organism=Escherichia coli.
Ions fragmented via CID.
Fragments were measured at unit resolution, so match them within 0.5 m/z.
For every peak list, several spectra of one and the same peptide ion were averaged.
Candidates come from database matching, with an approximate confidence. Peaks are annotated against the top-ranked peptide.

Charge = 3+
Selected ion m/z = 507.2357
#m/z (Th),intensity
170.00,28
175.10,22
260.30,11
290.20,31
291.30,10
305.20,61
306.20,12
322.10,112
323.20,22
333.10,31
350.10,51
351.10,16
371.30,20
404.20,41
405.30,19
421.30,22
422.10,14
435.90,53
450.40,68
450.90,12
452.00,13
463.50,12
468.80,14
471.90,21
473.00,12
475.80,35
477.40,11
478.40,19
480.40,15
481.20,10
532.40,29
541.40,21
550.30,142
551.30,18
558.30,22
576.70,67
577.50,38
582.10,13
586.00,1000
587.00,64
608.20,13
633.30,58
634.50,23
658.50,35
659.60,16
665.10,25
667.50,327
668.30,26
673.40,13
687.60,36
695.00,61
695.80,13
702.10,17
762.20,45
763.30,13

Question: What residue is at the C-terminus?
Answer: Arginine (R)

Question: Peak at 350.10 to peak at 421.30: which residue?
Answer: The gap comes to 71.20. The residue that fits is alanine (A), residue mass 71.04.

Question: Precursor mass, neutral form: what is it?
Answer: The neutral mass is 1518.685 Da, from (m/z − 1.00728) × 3.

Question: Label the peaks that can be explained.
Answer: y1 +R = 175.10 | y2 +D = 290.20 | y3 +N = 404.20 | y4 +Q = 532.40 | y5 +T = 633.30 | y6 +E = 762.20 | y7++ +H = 450.40 | y10++ +ASI = 586.00 | y11++ +Y = 667.50 | b2 +WY = 350.10 | b3 +A = 421.30 | a2 = 322.10 | b2 M+1 = 351.10 | y6 M+1 = 763.30

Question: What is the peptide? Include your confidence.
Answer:
- WYASIHETQNDR (firm, 99%)

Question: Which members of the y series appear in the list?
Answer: y1, y2, y3, y4, y5, y6, y7, y10 and y11.

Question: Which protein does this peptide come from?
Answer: UPF0283 membrane protein YcjF (ycjF, P0A8R7), residues 174 to 185.